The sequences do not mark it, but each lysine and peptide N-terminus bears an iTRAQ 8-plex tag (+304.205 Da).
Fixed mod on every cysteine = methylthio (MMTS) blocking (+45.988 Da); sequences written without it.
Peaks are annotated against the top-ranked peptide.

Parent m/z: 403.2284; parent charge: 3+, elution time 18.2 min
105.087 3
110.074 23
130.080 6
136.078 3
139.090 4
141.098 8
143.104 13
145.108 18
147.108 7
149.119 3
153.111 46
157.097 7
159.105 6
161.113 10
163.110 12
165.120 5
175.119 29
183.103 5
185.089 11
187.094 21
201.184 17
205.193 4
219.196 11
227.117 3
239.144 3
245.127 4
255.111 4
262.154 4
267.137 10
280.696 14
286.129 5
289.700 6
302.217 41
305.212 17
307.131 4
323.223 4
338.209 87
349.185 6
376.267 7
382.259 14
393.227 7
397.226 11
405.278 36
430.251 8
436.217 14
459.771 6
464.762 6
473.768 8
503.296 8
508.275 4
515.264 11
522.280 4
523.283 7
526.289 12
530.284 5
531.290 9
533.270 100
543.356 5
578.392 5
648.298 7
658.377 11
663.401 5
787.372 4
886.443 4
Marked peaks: 175.119: y1, 245.127: y2-NH3, 262.154: y2, 267.137: y5^2, 280.696: b2^2, 305.212: intact tag, 338.209: b3^2, 349.185: y3, 397.226: precursor-H2O^3, 430.251: b5^2, 436.217: y4, 464.762: b6-H2O^2, 473.768: b6^2, 508.275: b7-H2O^2, 515.264: y5-H2O, 533.270: y5, 543.356: b2-NH3, 648.298: y6, 658.377: b3-NH3, 787.372: y7-NH3
ID: VRDPSSSR (almost certain)
Formula: C42[13C]7H86N17[15N]O17 | Calculated mass: 1206.6624 Da | Bond coverage: 6 of 7 | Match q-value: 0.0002 | Order not shown by the fragments: V1-R2

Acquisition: Species in the dataset: Lupinus albus and Lupinus mutabilis. Sample details: material: embryonic axes; time: 96 h in vitro culture; medium: Heller medium. Digestion: trypsin. Analysis was carried out on Q Exactive.